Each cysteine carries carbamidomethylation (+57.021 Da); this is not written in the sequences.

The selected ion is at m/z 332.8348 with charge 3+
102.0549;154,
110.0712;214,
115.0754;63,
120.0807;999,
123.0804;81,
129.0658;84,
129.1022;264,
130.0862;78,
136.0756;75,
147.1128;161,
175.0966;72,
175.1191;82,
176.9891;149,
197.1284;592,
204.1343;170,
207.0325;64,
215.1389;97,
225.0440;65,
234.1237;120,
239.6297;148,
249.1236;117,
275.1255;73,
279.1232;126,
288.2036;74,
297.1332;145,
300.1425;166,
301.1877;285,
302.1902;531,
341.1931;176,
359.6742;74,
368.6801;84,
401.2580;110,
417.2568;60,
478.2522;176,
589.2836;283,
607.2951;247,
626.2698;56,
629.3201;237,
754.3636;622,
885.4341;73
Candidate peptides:
- ELFEHHGK 99%
Mods: none; Monoisotopic mass: 995.4825 Da; Mass error: +0.1 ppm; Explained intensity: 53%; Observed mass: 995.483 Da
Matched peaks: 147.1128 -> y(1) | 204.1343 -> y(2) | 341.1931 -> y(3) | 478.2522 -> y(4) | 239.6297 -> y(4) 2+ | 607.2951 -> y(5) | 754.3636 -> y(6) | 129.1022 -> y(1)-H2O | 130.0862 -> y(1)-NH3 | 589.2836 -> y(5)-H2O | 368.6801 -> y(6)-H2O 2+ | 102.0549 -> a(1) | 215.1389 -> a(2) | 275.1255 -> internal HH | 110.0712 -> immonium H | 120.0807 -> immonium F

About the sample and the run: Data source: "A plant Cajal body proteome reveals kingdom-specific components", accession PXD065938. Sample source (organism): Nicotiana benthamiana. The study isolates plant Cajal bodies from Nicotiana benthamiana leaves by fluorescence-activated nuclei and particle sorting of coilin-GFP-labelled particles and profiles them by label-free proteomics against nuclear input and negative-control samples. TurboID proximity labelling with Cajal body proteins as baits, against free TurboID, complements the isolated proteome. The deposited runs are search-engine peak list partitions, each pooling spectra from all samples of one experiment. Sample details: material: leaf nuclear fractions and isolated Cajal bodies; extract: fluorescence-activated sorted nuclei and particles, crosslink reversed; method: label-free, Orbitrap Exploris 480, top20 HCD; pooled peak list. Cleaved with trypsin. Fragment peaks have been charge-reduced to 1+ wherever their charge could be determined.